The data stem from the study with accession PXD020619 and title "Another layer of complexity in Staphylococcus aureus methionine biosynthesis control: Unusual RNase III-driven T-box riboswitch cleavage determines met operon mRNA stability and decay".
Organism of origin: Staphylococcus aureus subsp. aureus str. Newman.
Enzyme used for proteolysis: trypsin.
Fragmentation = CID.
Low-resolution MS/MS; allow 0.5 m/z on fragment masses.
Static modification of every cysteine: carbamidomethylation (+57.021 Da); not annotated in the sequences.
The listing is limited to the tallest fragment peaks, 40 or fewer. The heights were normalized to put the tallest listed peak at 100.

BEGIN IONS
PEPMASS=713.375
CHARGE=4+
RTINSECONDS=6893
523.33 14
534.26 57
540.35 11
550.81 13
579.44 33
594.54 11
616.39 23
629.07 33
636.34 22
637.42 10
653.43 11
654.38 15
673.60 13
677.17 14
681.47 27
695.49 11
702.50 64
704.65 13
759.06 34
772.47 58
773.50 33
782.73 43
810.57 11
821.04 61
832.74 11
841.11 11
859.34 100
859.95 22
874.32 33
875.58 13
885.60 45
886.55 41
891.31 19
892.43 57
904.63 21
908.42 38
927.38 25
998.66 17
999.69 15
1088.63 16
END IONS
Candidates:
  AGFDDGNRPIGSFLFVGPTGVGKTELAK	very strong
Molecular formula: C129H200N34O39
Explained intensity: 46%
Bonds covered: 13 of 27
From protein: ATP-dependent Clp protease ATP-binding subunit ClpL (clpL, Q99R88)
Observed mass: 2849.471 Da
Peak identities:
- b11++ or y11++, 550.81
- y12++, 579.44
- b12++, 594.54
- y13++, 629.07
- y20+++, 673.60
- b7, 677.17
- y14++, 702.50
- y15++, 759.06
- y23+++, 782.73
- y24+++, 821.04
- y16++, 832.74
- y25+++, 859.34
- y18++, 904.63
- y26+++, 908.42
- y27+++, 927.38